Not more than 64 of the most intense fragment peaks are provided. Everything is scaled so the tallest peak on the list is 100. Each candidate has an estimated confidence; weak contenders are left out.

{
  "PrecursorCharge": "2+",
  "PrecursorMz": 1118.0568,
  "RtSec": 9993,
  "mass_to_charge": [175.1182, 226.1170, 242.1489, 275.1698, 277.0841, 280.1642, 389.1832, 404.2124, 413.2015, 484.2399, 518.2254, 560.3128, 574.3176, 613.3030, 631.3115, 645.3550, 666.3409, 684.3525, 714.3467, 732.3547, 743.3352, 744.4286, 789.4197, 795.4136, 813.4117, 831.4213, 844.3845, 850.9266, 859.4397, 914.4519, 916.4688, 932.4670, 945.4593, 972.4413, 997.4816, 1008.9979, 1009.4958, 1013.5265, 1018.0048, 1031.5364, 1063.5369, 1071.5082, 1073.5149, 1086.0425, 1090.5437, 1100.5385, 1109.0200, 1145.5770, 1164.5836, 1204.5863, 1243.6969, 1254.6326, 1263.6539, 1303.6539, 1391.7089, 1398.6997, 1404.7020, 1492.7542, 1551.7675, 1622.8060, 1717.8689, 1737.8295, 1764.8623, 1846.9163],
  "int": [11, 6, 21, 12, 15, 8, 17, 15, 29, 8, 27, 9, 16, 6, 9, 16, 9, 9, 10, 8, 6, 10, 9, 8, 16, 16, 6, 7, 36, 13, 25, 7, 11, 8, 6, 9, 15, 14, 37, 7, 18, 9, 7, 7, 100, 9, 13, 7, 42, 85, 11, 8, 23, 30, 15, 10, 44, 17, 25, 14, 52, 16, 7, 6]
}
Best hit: no peptide assigned
Measured neutral mass: 2234.099 Da

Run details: The protease here was trypsin. Spectra were acquired by HCD fragmentation; the instrument was Q Exactive.